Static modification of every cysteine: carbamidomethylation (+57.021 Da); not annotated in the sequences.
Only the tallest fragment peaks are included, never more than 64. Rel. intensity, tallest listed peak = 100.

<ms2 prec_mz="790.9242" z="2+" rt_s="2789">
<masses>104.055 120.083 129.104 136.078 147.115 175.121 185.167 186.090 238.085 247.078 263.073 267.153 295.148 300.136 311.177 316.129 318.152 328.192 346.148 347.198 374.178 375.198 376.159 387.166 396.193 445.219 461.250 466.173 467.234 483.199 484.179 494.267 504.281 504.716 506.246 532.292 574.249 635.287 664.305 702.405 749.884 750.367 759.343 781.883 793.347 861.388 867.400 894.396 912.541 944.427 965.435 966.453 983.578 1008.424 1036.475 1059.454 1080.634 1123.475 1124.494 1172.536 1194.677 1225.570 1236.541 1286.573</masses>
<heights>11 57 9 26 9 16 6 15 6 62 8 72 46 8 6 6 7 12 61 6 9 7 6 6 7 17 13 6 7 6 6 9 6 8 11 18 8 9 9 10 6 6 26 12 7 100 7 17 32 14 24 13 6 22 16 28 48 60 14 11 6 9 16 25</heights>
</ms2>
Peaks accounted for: [(147.12, "y(1) +K"), (532.29, "y(4) +AWQ"), (702.41, "y(6) +GI"), (912.54, "y(8) +PI"), (983.58, "y(9) +A"), (1080.63, "y(10) +P"), (1194.68, "y(11) +N"), (186.09, "b(2) +AN"), (300.14, "b(3) +N"), (387.17, "b(4) +S"), (129.10, "y(1)-H2O"), (483.20, "b(5)-H2O"), (484.18, "b(5)-NH3")]
Plausible peptides:
1. ANNSNPAPIGIAWQK (almost certain)
Modified residues: none
Error: +14.6 ppm
Share of listed intensity explained: 15%
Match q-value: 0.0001
Protein match: Effector binding domain-containing protein (RAK27_09430, A0AAW9JUD6)
Species: Carnobacterium maltaromaticum
Residues whose order the peaks leave open: A1-N2, P8-I9, G10-I11, A12-Q14
Likely interfering peptide: MDVLDM(ox)PEEMAER [z=2] - y(1) 175.12, b(2) 247.08, b(3) 346.15, y(4) 506.25, y(5) 635.29, y(7) 861.39, y(8) 1008.42, y(10) 1236.54

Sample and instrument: Conditions of this sample: material: bacterial cells; medium: meat simulation medium; time: exponential growth phase. Digestion was done with trypsin. Setup: Q Exactive HF-X, HCD.